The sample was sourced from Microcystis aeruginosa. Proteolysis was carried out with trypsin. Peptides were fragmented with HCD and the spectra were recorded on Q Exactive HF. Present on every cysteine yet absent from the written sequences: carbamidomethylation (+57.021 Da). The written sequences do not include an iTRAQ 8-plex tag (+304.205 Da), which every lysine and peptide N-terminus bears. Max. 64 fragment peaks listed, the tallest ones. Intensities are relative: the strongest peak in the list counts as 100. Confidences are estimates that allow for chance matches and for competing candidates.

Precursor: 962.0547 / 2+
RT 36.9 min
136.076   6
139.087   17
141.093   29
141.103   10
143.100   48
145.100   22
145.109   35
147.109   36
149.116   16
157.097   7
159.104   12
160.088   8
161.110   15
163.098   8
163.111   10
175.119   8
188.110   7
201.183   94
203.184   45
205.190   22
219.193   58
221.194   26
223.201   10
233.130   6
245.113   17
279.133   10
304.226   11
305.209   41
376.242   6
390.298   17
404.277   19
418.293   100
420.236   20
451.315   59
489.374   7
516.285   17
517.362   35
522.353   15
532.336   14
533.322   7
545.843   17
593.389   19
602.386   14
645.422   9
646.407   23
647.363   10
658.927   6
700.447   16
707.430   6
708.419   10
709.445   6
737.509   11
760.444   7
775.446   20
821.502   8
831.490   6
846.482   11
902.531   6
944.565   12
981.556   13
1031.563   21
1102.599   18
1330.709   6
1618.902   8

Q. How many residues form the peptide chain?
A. It has 13 residues.

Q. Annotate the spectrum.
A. y1 +K = 451.32 | y2 +A = 522.35 | y3 +A = 593.39 | y4 +N[+0.9840] = 708.42 | y5 +I = 821.50 | b1 +L = 418.29 | b2 +V = 517.36 | b3 +E = 646.41 | b4 +E = 775.45 | b5 +A = 846.48 | b7 +NA = 1031.56 | b8 +A = 1102.60 | b10 +IN[+0.9840] = 1330.71 | a1 = 390.30 | cleaved tag = 305.21

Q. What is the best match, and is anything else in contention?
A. LVEEANAAIN[+0.9840]AAK
Confidence: good, 95%
Other candidates: n/a

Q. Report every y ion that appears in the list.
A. y1, y2, y3, y4 and y5.